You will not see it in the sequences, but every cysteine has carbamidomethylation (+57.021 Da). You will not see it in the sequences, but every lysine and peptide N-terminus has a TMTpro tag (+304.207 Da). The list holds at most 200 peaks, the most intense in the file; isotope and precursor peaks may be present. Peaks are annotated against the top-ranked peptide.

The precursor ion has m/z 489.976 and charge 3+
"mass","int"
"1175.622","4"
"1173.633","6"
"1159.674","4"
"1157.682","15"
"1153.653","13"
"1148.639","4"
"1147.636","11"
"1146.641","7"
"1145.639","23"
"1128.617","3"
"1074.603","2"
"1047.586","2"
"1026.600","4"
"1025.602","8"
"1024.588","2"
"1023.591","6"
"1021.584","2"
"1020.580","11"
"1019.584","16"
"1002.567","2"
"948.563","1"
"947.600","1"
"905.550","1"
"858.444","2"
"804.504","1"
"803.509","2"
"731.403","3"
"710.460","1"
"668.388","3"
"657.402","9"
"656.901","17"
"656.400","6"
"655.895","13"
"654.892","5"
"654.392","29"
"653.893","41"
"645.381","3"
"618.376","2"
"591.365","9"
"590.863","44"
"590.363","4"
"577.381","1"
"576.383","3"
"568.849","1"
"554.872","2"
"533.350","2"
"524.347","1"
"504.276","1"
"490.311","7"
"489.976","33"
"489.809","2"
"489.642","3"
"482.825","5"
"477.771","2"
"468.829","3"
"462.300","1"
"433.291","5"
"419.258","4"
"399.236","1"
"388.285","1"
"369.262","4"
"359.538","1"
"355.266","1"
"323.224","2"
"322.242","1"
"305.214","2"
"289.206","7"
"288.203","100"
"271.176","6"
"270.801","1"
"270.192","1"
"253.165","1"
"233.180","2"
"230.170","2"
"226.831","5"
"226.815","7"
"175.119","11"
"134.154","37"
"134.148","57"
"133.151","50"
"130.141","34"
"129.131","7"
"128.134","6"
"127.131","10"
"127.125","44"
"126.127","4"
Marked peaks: 175.12 [y1+], 288.20 [y2+], 504.28 [y4+], 731.40 [y6+], 369.26 [b1++], 433.29 [b2++], 482.83 [b3++], 533.35 [b4++], 590.86 [b5++], 270.19 [y2-H2O+], 271.18 [y2-NH3+], 524.35 [b4-H2O++], 489.98 [parent+++], 305.21 [intact tag], 126.13 [reporter], 127.13 [reporter], 127.13 [reporter], 128.13 [reporter], 129.13 [reporter], 130.14 [reporter], 133.15 [reporter], 134.15 [reporter], 134.15 [reporter], 289.21 [y2+ isotope], 490.31 [parent+++ isotope], 591.37 [b5++ isotope]
Proposed peptides:
1. KQVTDLR (very strong, 98%)
Modifications: only the fixed ones
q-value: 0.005
Residues whose order the peaks leave open: none

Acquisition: Enzymatic digestion was performed using trypsin. Measurements were performed with Orbitrap Fusion Lumos as the instrument.